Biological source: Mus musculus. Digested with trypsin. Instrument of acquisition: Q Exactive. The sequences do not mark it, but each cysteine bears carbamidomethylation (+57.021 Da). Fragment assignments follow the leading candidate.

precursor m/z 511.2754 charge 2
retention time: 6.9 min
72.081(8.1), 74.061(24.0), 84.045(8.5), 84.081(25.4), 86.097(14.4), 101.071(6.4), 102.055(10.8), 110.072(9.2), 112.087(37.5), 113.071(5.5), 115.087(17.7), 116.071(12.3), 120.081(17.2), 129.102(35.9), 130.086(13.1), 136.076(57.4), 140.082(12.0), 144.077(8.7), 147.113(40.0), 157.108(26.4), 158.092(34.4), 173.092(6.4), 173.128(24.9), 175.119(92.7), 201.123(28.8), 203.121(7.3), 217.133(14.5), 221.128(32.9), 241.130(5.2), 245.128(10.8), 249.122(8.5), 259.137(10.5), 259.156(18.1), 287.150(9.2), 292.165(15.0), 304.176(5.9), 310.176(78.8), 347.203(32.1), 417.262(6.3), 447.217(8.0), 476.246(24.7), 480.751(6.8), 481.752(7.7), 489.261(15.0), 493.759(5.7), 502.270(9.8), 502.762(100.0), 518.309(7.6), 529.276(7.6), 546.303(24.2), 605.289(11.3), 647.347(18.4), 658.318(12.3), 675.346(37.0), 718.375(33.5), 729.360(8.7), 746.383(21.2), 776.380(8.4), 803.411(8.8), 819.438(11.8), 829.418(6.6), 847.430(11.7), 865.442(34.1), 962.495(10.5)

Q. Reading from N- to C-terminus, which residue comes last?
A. Residue: arginine (R).

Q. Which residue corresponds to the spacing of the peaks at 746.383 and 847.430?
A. Subtraction gives 101.047, which matches the residue mass of threonine (T) (101.048).

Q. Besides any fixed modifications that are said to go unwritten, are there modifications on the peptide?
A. Negative.

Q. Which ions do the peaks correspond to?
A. imm. T (74.06), imm. E-H2O (84.05), imm. L/I (86.10), imm. E (102.06), imm. R-NH3 (112.09), imm. F (120.08), y1-H2O (157.11), y1-NH3 (158.09), internal AT (173.09), y1 (175.12), y2-NH3 (259.14), b2-NH3 (287.15), b2 (304.18), y3 (347.20), b3 (417.26), y4 (476.25), prec-H2O^2 (502.27), prec-NH3^2 (502.76), a4 (518.31), b4-NH3 (529.28), b4 (546.30), y5 (605.29), a5 (647.35), b5-NH3 (658.32), b5 (675.35), y6 (718.38), b6-NH3 (729.36), b6 (746.38), a7 (819.44), b7-H2O (829.42), b7 (847.43), y7 (865.44)

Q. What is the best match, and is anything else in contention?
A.
#1 RFLEEATR | 0.99

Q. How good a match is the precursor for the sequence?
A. Theory gives m/z 511.2749; the error is then +1.0 ppm.

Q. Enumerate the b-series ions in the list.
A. b2, b3, b4, b5, b6 and b7.

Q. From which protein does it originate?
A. Carbamoyl-phosphate synthase [ammonia], mitochondrial (Cps1, Q8C196), residues 1150 to 1157.

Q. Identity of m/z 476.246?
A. At m/z 476.246 the ion is y4, which denotes the last 4 residues (EATR), charge 1+.